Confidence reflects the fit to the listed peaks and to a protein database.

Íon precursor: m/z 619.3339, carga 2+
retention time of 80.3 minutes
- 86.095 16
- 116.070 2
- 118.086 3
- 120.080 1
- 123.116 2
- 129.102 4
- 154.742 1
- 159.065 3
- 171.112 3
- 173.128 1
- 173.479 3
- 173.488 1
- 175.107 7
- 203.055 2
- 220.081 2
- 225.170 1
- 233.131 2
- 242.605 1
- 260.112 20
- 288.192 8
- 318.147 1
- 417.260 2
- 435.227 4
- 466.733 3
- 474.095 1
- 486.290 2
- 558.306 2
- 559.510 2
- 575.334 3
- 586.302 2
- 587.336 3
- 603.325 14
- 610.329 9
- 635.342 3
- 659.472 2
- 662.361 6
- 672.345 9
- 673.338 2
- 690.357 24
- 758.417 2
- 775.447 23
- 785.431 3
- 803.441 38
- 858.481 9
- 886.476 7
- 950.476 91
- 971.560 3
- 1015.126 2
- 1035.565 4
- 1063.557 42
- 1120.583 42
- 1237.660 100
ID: RIFGESIM[Oxidation]IGV
ID confidence: 0.99
Share of listed intensity explained: 87%; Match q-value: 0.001; Protein match: Nucleoporin NUP35 (NUP35, Q8NFH5); Residues: 230-240; Taxon: Homo sapiens
Ion assignments:
118.086  y1 +V
175.107  y2 +G
288.192  y3 +I
435.227  y4 +M[Oxidation]
635.342  y6 +SI
417.260  b3 +RIF
603.325  b5 +GE
690.357  b6 +S
803.441  b7 +I
950.476  b8 +M[Oxidation]
1063.557  b9 +I
1120.583  b10 +G
586.302  b5-NH3
672.345  b6-H2O
785.431  b7-H2O
886.476  b8-CH4SO
466.733  b8-H2O^2
575.334  a5
662.361  a6
775.447  a7
1035.565  a9
587.336  precursor-CH4SO^2
610.329  precursor-H2O^2
1237.660  precursor
171.112  int. IG
318.147  int. M[Oxidation]IG
86.095  immonium L/I
120.080  immonium F

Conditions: Sample species: Homo sapiens. Sample conditions: run type: fraction series; strain: SK-N-MC expressing HLA-A*02:01; material: cells; health: Ewing sarcoma; treatment: untreated; extract: HLA class I peptides (bb7.2 immunoprecipitation); fraction: 4. These are peptides measured without any protease digest. What were the spectra measured on? Orbitrap Fusion.